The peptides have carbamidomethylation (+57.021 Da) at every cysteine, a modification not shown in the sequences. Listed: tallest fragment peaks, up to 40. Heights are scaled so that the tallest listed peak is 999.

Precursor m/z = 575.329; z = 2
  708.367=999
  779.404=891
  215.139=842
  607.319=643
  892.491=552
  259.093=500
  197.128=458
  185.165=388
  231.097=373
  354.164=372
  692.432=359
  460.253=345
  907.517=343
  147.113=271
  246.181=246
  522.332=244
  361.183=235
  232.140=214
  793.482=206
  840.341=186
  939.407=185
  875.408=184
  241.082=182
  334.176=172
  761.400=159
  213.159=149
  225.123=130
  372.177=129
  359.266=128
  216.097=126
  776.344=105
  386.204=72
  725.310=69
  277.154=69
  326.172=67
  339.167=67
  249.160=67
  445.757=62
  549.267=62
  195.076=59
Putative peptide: EINTGIYIVK (near certain)
Formula: C53H88N12O16
Calculated mass: 1148.6441 Da
Matched intensity: 29%
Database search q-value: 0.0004
Protein match: Bifunctional protein GlmU (glmU, Q6MHV9)
Protein positions: 163-172
Measured neutral mass: 1148.643 Da
Marked peaks: {"y1": 147.113, "y2": 246.181, "y3": 359.266, "y4": 522.332, "y6": 692.432, "y7": 793.482, "y8": 907.517, "y8-NH3(2+)": 445.757, "b2-H2O": 225.123, "b3-H2O": 339.167, "a2": 215.139, "int(GIY)": 334.176, "int(INTG)": 386.204}
Probably mixed in: EELATFVEGR, 2+, precursor 575.79. Ions: y2 232.140, b2 259.093, y3 361.183, b3 372.177, y4 460.253, y5 607.319, y6 708.367, y7 779.404, y8 892.491

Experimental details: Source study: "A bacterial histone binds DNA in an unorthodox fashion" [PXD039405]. The sample: organism: Bdellovibrio bacteriovorus; material: cells; extract: whole cell extract; method: Q Exactive, HCD, 120 min gradient. Digest: trypsin. MS/MS fragmentation: HCD.